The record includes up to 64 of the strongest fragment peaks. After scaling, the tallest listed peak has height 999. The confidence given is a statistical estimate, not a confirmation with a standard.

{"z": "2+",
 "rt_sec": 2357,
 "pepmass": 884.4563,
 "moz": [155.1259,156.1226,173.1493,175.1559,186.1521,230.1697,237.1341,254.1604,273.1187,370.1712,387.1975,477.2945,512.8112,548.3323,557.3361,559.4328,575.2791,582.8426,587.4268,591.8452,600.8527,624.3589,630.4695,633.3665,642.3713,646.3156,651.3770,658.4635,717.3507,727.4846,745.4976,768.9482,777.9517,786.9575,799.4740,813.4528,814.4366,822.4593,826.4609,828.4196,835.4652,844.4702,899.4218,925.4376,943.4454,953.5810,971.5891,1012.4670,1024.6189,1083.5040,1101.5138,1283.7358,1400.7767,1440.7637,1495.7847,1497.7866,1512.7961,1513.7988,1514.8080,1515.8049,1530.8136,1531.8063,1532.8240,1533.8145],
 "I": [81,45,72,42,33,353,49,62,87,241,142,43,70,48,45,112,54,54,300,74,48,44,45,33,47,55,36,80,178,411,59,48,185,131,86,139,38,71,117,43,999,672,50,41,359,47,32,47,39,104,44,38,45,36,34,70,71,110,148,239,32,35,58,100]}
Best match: [TMT6plex]-K[TMT6plex]AS[Phospho]DNEEAPLR [strong, 90%]
Mods: a TMT 6/10/11-plex tag on the N-terminus, a TMT 6/10/11-plex tag on K1 and phosphorylation on S3; Elemental formula: C66[13C]8H125N18[15N]2O27P; Mass error: +0.6 ppm; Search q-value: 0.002; Protein: Anion exchange protein 4 (SLC4A9, Q96Q91); Location: 199-209; Neutral mass: 1766.898 Da
Annotation:
230.1697,cleaved tag
559.4328,a1
587.4268,b1
630.4695,a2
658.4635,b2
727.4846,b3-H3PO4
828.4196,y7
835.4652,precursor-H3PO4^2
925.4376,y8-H2O
943.4454,y8
1012.4670,y9-H3PO4
1083.5040,y10-H3PO4

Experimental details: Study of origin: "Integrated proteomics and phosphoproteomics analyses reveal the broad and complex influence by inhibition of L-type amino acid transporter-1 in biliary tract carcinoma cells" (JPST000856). The sample is from Homo sapiens. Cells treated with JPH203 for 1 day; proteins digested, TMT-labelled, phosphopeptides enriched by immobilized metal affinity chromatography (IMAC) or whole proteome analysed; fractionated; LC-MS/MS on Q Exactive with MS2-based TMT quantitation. Experimental condition: strain: HuCCT1; material: biliary tract cancer cells; extract: IMAC phosphopeptide enrichment. Proteins were proteolysed with trypsin. Recorded on Q Exactive.